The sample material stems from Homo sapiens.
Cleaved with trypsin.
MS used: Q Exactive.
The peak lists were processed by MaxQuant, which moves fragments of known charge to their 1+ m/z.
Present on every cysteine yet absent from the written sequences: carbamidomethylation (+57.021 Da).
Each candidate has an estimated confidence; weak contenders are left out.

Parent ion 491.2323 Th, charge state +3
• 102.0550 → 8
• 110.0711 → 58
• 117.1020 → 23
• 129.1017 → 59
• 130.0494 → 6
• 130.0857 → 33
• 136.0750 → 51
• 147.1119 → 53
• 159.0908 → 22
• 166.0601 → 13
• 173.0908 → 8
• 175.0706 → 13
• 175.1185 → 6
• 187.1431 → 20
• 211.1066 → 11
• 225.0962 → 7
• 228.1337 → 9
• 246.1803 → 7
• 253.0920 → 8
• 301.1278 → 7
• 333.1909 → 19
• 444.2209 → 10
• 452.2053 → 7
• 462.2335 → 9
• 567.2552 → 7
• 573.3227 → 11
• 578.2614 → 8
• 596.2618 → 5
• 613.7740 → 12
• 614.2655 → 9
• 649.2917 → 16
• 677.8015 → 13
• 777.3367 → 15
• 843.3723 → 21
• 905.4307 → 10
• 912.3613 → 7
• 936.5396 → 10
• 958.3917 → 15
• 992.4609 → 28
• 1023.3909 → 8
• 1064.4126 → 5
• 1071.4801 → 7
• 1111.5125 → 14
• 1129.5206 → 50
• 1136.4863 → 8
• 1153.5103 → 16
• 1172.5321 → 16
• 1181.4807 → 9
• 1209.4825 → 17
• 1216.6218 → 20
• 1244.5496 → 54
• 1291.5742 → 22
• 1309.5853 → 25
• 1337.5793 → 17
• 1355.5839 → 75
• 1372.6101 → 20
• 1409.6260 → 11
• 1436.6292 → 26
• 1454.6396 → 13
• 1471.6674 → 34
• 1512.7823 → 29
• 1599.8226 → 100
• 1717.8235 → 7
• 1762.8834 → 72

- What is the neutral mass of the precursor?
  1470.675 Da, from (m/z − 1.00728) × 3.

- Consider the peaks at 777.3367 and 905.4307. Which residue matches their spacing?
  The observed gap, 128.0940, agrees with the residue mass of lysine (K), 128.0950.

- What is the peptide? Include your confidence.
    VQDHSKAEDEWK, very strong, 99%

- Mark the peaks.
  y11-NH3 (1355.58), y1-H2O (129.10), immonium H (110.07), y10 (1244.55), y1 (147.11), y9 (1129.52), parent (1471.67), y1-NH3 (130.09), y8 (992.46), immonium W (159.09), y11 (1372.61), y2 (333.19), y6 (777.34), y9-H2O (1111.51), y11-H2O^2 (677.80), y10-H2O^2 (613.77), b2-NH3 (211.11), y7 (905.43), y3-H2O (444.22), y10-NH3^2 (614.27), b2 (228.13), y3 (462.23), immonium E (102.06), b5 (567.26)